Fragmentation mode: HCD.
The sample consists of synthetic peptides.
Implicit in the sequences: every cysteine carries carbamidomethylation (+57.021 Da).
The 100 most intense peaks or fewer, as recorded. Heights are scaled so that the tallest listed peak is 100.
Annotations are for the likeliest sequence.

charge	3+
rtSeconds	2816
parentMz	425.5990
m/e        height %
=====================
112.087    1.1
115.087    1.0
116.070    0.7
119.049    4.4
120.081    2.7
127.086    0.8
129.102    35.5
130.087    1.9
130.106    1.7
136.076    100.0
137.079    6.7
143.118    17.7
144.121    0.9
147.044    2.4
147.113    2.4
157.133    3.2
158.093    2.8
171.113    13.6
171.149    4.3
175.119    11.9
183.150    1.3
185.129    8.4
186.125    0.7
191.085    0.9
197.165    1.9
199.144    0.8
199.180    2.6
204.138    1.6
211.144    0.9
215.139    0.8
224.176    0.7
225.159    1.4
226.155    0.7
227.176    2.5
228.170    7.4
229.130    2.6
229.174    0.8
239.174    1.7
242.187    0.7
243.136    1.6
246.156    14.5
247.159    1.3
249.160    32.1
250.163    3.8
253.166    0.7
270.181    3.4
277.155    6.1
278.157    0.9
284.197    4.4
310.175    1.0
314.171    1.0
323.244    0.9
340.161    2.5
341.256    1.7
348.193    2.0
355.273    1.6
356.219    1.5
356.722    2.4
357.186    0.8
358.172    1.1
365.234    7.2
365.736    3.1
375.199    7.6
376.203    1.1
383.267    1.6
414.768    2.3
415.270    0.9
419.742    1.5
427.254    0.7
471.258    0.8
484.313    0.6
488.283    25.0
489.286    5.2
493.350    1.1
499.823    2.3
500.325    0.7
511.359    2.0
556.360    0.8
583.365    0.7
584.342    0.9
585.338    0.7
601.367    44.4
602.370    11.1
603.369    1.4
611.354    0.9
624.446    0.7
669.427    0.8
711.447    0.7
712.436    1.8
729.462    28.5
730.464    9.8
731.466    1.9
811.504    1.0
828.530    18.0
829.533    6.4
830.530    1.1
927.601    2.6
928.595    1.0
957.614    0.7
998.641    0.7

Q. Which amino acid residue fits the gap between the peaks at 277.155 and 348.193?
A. The peaks are 71.038 apart, matching alanine (A) with residue mass 71.037.

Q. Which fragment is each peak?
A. 175.119 is y1 | 246.156 is y2 | 375.199 is y3 | 488.283 is y4 | 601.367 is y5 | 729.462 is y6 | 365.234 is y6 2+ | 828.530 is y7 | 414.768 is y7 2+ | 927.601 is y8 | 998.641 is y9 | 499.823 is y9 2+ | 556.360 is y10 2+ | 277.155 is b2 | 348.193 is b3 | 158.093 is y1-NH3 | 229.130 is y2-NH3 | 357.186 is y3-H2O | 358.172 is y3-NH3 | 471.258 is y4-NH3 | 584.342 is y5-NH3 | 711.447 is y6-H2O | 712.436 is y6-NH3 | 356.722 is y6-NH3 2+ | 811.504 is y7-NH3 | 249.160 is a2 | 143.118 is int. AV-CO | 157.133 is int. LA-CO | 171.113 is int. AV | 171.149 is int. VV-CO | 185.129 is int. LA | 199.144 is int. VV | 199.180 is int. LL-CO | 215.139 is int. LE-CO | 227.176 is int. LL | 228.170 is int. VK | 242.187 is int. KL | 243.136 is int. LE | 270.181 is int. AVV | 284.197 is int. LAV | 314.171 is int. LEA | 341.256 is int. VKL | 355.273 is int. KLL | 356.219 is int. LLE | 383.267 is int. LAVV | 427.254 is int. LLEA | 484.313 is int. KLLE | 112.087 is R-NH3 immonium | 136.076 is Y immonium | 137.079 is Y immonium M+1 | 144.121 is int. AV-CO M+1 | 229.174 is int. VK M+1 | 247.159 is y2 M+1 | 250.163 is a2 M+1 | 278.157 is b2 M+1 | 365.736 is y6 2+ M+1 | 376.203 is y3 M+1 | 415.270 is y7 2+ M+1 | 489.286 is y4 M+1 | 500.325 is y9 2+ M+1 | 602.370 is y5 M+1 | 603.369 is y5 M+2 | 730.464 is y6 M+1 | 731.466 is y6 M+2 | 829.533 is y7 M+1 | 830.530 is y7 M+2

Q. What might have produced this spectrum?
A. YLAVVKLLEAR, high, 99%

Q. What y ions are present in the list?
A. y1, y2, y3, y4, y5, y6, y7, y8, y9 and y10.

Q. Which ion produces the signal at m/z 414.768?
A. The peak at m/z 414.768 is assigned to y7 2+, which represents the last 7 residues (VKLLEAR), charge 2+.

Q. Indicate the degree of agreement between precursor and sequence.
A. The m/z should be 425.5992 in theory, so the error is -0.5 ppm.